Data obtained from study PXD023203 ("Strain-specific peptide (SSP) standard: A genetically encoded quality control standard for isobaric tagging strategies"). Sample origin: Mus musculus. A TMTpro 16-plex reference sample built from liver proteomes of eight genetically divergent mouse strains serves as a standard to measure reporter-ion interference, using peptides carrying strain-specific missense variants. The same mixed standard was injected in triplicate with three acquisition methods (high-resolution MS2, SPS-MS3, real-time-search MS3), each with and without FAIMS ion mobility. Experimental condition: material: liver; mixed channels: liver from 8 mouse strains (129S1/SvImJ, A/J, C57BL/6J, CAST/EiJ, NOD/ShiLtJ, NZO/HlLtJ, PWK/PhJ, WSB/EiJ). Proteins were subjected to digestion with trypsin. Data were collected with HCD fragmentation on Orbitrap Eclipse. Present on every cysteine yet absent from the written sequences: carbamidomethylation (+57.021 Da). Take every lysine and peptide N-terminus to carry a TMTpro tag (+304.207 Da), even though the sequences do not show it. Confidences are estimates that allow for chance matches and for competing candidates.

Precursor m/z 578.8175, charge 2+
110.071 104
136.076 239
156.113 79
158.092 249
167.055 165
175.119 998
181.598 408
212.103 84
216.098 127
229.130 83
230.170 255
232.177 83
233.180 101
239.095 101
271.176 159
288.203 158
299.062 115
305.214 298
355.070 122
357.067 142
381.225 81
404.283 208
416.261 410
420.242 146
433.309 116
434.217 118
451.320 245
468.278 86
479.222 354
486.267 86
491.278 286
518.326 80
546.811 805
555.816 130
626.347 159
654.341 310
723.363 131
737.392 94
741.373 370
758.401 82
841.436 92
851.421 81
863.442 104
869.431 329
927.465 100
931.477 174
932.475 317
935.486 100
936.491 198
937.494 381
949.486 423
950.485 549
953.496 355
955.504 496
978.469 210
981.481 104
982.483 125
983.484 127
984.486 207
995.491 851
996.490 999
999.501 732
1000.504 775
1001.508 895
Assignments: 136.076 = imm(Y), 158.092 = y1-NH3+, 175.119 = y1+, 271.176 = y2-NH3+, 288.203 = y2+, 305.214 = cleaved tag, 416.261 = y3+, 468.278 = b1+, 626.347 = b3+, 723.363 = b4-H2O+, 741.373 = b4+, 841.436 = a5+, 851.421 = b5-H2O+, 869.431 = b5+
Likeliest peptide: YSADQIR
Match confidence: good, 90%
Elemental formula: C44[13C]7H82N12[15N]2O16
Protein: Ubiquitin-protein ligase E3A (Ube3a, O08759)
Organism: Mus musculus
Precursor neutral mass: 1155.620 Da
Stretches of unproven order: S2-A3